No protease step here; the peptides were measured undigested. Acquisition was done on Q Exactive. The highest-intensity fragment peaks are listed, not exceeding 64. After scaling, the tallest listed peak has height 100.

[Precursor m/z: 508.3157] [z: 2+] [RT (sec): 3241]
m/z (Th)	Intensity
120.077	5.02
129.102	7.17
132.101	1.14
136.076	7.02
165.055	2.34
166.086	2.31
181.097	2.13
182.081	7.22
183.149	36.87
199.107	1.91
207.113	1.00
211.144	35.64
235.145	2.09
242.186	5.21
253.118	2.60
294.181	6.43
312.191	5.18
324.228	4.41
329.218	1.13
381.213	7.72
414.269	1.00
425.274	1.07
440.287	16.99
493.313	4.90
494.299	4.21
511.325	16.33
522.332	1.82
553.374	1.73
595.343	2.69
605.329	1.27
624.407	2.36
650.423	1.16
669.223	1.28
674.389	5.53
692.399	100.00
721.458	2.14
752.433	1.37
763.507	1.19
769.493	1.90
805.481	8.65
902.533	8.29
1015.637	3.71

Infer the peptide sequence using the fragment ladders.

Precursor neutral mass is 1014.617 Da (m/z 508.3157, charge state 2+).

y ions, from the C-terminus, starting at water plus a proton (19.018):
y1 182.081: +163.063 = Y
y2 253.118: +71.037 = A
y3 381.213: +128.095 = K
y4 494.299: +113.086 = L/I
y5 595.343: +101.044 = T
y6 692.399: +97.056 = P
y7 805.481: +113.082 = L/I
y8 902.533: +97.052 = P
MH+ - last y ion: 113.09 = L/I

b ladder, starting at 1.007 for a proton, read from the N-terminus:
b2 211.144: +210.137 = a gap, perhaps L/I + P
b3 324.228: +113.084 = L/I
b5 522.332: +198.104 = a gap, perhaps P + T
b7 763.507: +241.175 = a gap, perhaps K + L/I
Final b -> MH+ less water: 234.11 = a gap, perhaps A + Y, or F + S, or H + P

The spectrum is assigned to IPIPTLKAY, calculated mass 1014.611 Da. Note that the steps do not separate L from I.

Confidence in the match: almost certain
Annotated peaks:
  692.40 y6
  183.15 a2
  211.14 b2
  440.29 internal-PTLK
  511.33 internal-PTLKA
  805.48 y7
  902.53 y8
  381.21 y3
  182.08 y1
  136.08 imm Y
  294.18 internal-IPT-H2O
  674.39 y6-H2O
  242.19 internal-LK
  312.19 internal-IPT
  324.23 b3
  494.30 y4
  595.34 y5
  253.12 y2
  181.10 internal-PT-H2O
  199.11 internal-PT
  522.33 b5
  763.51 b7
  650.42 internal-PIPTLK
  425.27 internal-IPTL
  414.27 internal-TLKA